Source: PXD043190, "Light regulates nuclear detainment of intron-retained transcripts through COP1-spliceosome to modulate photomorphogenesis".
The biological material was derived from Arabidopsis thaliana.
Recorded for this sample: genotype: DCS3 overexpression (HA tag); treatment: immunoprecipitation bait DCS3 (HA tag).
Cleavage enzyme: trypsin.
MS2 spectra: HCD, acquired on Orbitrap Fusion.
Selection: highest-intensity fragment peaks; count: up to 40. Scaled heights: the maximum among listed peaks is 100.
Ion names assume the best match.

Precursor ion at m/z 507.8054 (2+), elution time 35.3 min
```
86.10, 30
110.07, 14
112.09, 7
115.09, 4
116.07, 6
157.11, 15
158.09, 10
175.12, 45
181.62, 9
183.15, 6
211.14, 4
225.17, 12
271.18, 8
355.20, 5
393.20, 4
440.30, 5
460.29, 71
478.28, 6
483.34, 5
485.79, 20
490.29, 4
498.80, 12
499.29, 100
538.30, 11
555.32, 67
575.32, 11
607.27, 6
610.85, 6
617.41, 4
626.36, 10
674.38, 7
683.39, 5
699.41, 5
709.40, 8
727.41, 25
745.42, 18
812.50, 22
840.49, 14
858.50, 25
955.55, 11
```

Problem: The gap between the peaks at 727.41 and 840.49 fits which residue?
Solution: The gap is 113.08, which matches leucine or isoleucine (L/I), residue mass 113.08.

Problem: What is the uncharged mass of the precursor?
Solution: (m/z − 1.00728) × 2 = 1013.596 Da.

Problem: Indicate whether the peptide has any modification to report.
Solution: Nope.

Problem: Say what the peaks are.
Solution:
mz,ion
86.10,immonium L/I
112.09,immonium R-NH3
157.11,y1-H2O
158.09,y1-NH3
175.12,y1
271.18,y2-NH3
355.20,b7-H2O(2+)
440.30,b4
460.29,y4
498.80,parent-H2O(2+)
499.29,parent-NH3(2+)
538.30,b5-NH3
555.32,b5
575.32,y5
626.36,b6
674.38,y6
699.41,a7
709.40,b7-H2O
727.41,b7
745.42,y7
812.50,a8
840.49,b8
858.50,y8

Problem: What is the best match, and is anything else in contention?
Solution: RLAVDATLR 99%

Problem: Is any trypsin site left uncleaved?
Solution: Cleavage did not occur after R1; the total is 1.

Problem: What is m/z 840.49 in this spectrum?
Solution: That's b8 at m/z 840.49, in other words the first 8 residues (RLAVDATL), charge 1+.